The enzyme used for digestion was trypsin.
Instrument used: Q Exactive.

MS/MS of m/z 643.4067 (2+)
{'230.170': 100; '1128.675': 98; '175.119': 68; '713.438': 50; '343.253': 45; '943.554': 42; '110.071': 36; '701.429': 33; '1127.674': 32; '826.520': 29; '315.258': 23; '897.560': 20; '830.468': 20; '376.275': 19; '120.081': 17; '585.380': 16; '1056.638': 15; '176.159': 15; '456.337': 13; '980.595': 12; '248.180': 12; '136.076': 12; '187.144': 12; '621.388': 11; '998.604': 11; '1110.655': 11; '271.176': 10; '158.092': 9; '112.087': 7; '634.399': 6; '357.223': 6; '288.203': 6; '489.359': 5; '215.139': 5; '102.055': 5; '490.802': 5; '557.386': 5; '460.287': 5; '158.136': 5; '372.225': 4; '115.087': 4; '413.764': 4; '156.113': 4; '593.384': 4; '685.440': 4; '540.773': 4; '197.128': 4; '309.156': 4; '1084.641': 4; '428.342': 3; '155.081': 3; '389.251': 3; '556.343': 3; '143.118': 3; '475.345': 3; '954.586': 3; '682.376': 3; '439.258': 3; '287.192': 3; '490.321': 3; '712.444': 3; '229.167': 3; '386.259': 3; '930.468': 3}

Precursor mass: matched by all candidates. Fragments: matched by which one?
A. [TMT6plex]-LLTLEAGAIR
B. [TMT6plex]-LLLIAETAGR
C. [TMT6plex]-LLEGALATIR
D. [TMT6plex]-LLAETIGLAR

Choose C, [TMT6plex]-LLEGALATIR. Number of matched b and y ions: 8 for A, 5 for B, 15 for C and 5 for D.

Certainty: 99%
Fragment matches:
ion	m/z
intact tag	230.170
y1	175.119
b5	713.438
b1	343.253
y9	943.554
y7	701.429
b6	826.520
a1	315.258
b7	897.560
y8	830.468
b3	585.380
b2	456.337
b8-H2O	980.595
int(TI-CO)	187.144
b8	998.604
y2-NH3	271.176
y1-NH3	158.092
imm(R-NH3)	112.087
parent-H2O++	634.399
y2	288.203
int(TI)	215.139
imm(E)	102.055
a3	557.386
y4	460.287
y3-NH3	372.225
a5	685.440
int(TI-H2O)	197.128
a2	428.342
y3	389.251
y5-NH3	556.343
y5++	287.192